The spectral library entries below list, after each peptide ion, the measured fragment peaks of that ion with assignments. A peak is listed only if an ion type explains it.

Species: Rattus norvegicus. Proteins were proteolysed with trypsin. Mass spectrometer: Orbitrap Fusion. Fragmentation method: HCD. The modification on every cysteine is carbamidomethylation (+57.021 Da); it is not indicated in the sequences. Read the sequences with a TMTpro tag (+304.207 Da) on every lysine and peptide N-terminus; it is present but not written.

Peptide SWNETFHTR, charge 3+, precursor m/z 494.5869
120.081[255] [immonium F]
158.092[53] [y1-NH3]
159.092[743] [immonium W]
175.119[366] [y1]
198.111[90] [y3-H2O 2+]
207.116[211] [y3 2+]
239.114[96] [int HT]
257.140[52] [int FH-CO]
259.140[59] [y2-NH3]
276.167[357] [y2]
280.651[77] [y4 2+]
285.134[234] [int FH]
305.214[174] [intact tag]
364.251[165] [a1]
368.172[34] [int TFH-H2O]
386.182[90] [int TFH]
392.246[999] [b1]
395.215[61] [y3-H2O]
396.199[130] [y3-NH3]
413.225[499] [y3]
543.267[37] [y4-NH3]
550.330[146] [a2]
560.293[439] [y4]
560.316[69] [b2-H2O]
578.325[257] [b2]
643.331[41] [y5-H2O]
661.341[368] [y5]
664.373[64] [a3]
692.368[289] [b3]
772.373[114] [y6-H2O]
790.383[140] [y6]
793.416[37] [a4]
821.410[91] [b4]
887.402[40] [y7-NH3]
904.429[75] [y7]
Reliability: 99%

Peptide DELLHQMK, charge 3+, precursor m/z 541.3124
223.155[25] [int LH-CO]
251.150[61] [int LH]
266.124[162] [int HQ]
305.214[149] [intact tag]
379.208[34] [int LHQ]
397.165[35] [int HQM]
420.241[287] [b1]
424.242[149] [y4 2+]
451.320[584] [y1]
456.758[112] [b5 2+]
492.292[24] [int LLHQ]
520.788[148] [b6 2+]
535.637[37] [precursor-NH3 3+]
549.284[636] [b2]
582.360[583] [y2]
634.372[201] [a3]
662.367[999] [b3]
692.409[56] [y3-H2O]
693.392[161] [y3-NH3]
710.419[305] [y3]
747.456[178] [a4]
775.451[853] [b4]
847.477[125] [y4]
884.515[30] [a5]
912.511[51] [b5]
Reliability: 99%

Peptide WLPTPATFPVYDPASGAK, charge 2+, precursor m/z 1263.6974
169.097[36] [int PA]
169.134[26] [int PV-CO]
197.128[35] [int PV]
252.134[108] [int TPA-H2O]
270.145[57] [int TPA]
305.214[224] [intact tag]
360.192[25] [int PVY]
367.198[40] [int PTPA]
417.213[44] [int PATF]
451.320[340] [y1]
463.299[365] [a1]
475.219[101] [int PVYD]
491.294[999] [b1]
522.357[98] [y2]
576.383[163] [a2]
579.378[182] [y3]
604.378[836] [b2]
615.314[36] [int PTPATF]
666.410[218] [y4]
737.447[51] [y5]
774.483[46] [a4]
784.467[31] [b4-H2O]
802.478[209] [b4]
816.490[53] [y6-H2O]
834.500[827] [y6]
949.527[89] [y7]
970.568[43] [b6]
1071.617[61] [b7]
1112.591[75] [y8]
1218.683[51] [b8]
1308.711[175] [y10]
1455.783[27] [y11]
Reliability: 99%